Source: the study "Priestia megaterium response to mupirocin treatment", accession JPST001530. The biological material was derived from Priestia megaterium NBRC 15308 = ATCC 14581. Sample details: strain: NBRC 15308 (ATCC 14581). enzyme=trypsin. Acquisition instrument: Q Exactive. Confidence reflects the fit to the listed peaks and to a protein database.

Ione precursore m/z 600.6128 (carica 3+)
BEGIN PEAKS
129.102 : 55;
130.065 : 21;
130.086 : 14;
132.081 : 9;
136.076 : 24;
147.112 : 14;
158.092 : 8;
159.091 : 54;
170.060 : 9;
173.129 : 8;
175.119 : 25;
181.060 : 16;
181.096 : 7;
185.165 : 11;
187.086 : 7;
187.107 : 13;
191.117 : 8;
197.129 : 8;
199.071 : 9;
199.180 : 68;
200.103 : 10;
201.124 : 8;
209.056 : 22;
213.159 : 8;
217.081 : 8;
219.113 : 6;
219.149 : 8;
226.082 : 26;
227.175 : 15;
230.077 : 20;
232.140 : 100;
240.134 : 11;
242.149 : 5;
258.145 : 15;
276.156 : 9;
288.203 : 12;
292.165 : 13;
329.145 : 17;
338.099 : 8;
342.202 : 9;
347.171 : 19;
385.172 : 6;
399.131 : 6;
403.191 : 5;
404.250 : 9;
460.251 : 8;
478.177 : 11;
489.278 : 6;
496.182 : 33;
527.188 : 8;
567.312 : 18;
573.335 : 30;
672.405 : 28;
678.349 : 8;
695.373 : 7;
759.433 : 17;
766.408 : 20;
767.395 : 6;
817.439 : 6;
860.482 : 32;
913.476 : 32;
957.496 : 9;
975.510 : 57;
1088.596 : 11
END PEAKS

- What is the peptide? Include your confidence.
  ENEWNDVFAQYKEK - 99%

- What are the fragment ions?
  147.112 -> y1, 276.156 -> y2, 404.250 -> y3, 567.312 -> y4, 695.373 -> y5, 766.408 -> y6, 913.476 -> y7, 129.102 -> y1-H2O, 130.086 -> y1-NH3, 258.145 -> y2-H2O, 678.349 -> y5-NH3, 226.082 -> b2-H2O, 329.145 -> int. NDV, 347.171 -> int. FAQ, 136.076 -> imm. Y, 159.091 -> imm. W
Probable co-eluting peptide: ILDTSVIIDGR/2 at m/z 601.34, with 175.119 -> y1, 227.175 -> b2, 232.140 -> y2, 342.202 -> b3, 460.251 -> y4, 573.335 -> y5, 672.405 -> y6, 759.433 -> y7, 860.482 -> y8, 975.510 -> y9, 1088.596 -> y10